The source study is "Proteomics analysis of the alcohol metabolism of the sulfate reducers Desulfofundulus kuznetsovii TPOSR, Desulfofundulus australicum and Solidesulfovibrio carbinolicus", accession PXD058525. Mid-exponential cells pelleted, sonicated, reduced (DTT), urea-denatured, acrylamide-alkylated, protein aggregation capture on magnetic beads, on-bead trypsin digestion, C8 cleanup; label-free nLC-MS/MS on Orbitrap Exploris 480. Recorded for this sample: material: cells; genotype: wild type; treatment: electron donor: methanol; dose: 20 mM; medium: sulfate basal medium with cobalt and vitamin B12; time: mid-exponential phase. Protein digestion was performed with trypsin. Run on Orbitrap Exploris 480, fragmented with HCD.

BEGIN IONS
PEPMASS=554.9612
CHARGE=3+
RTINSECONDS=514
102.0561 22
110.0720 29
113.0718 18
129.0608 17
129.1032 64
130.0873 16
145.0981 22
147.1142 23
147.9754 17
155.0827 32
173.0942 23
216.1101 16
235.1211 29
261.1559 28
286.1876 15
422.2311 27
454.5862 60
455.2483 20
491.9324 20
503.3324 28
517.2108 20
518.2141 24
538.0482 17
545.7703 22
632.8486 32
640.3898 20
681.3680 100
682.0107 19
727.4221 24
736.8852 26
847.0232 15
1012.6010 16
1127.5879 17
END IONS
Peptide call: ATEPHDATISHTVRK, probability 99%
Modified residues: none | Elemental formula: C70H115N23O24 | Monoisotopic mass: 1661.8485 Da | Error: +8.0 ppm | Share of listed intensity explained: 66% | Bonds covered: 8 of 14 | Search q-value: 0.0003 | Precursor neutral mass: 1661.862 Da | Order taken from the database: A1-T2, H5-D6, A7-I9, T12-R14
Ions assigned: 681.3680 = y12^2, 129.1032 = y1-H2O, 454.5862 = y12^3, 632.8486 = y11^2, 155.0827 = b2-H2O, 235.1211 = internal PH, 110.0720 = imm(H), 503.3324 = y4, 736.8852 = y13-H2O^2, 727.4221 = y6, 173.0942 = b2, 147.1142 = y1, 102.0561 = imm(E), 145.0981 = a2, 640.3898 = y5, 1012.6010 = y9, 130.0873 = y1-NH3, 286.1876 = y2-NH3